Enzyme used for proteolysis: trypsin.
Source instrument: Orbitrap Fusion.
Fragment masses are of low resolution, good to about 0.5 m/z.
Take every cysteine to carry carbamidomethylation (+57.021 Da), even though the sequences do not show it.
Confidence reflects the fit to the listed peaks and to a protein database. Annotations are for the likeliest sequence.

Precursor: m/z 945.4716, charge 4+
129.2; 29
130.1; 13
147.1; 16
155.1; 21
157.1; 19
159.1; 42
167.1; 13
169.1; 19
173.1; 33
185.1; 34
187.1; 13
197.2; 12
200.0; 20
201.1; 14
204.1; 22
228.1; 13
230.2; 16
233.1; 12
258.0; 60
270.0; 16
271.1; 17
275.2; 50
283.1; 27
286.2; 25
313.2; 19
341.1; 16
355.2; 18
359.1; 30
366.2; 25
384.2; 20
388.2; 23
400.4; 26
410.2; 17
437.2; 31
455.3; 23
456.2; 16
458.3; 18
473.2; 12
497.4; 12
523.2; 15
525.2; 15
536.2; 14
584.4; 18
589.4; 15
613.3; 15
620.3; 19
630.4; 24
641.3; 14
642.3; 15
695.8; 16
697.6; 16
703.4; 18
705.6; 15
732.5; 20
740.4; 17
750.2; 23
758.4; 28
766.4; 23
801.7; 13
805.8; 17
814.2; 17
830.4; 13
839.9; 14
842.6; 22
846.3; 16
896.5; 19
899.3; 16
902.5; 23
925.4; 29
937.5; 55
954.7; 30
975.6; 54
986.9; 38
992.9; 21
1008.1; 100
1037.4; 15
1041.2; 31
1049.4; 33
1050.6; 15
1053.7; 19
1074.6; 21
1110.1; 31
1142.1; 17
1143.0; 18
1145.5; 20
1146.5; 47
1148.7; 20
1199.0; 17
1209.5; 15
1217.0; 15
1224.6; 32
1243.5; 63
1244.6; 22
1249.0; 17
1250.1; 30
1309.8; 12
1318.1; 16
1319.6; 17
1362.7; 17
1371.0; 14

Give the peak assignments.
147.1 y1 +K, 204.1 y2 +G, 275.2 y3 +A, 388.2 y4 +L, 732.5 y7 +QSE, 902.5 y9 +AV, 1049.4 y10 +F, 1148.7 y11 +V, 1362.7 y13 +VD, 1142.1 y20^2, 1199.0 y21^2 +L, 1371.0 y25^2, 975.6 y27^3 +SP, 1008.1 y28^3 +P, 1041.2 y29^3 +V, 200.0 b3 +AGA, 473.2 b6 +TTA, 758.4 b8 +WV, 1145.5 b22^2, 187.1 y2-17, 283.1 b4-18, 384.2 b5-18, 455.3 b6-18, 641.3 b7-18, 740.4 b8-18, 129.2 b2 or y1-18, 159.1 imm. W, 1050.6 y10 M+1

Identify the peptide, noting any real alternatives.
AGATTAWVPSPTAATLHAM[+15.9949]HYHQVDVFAVQSELAGK (99%)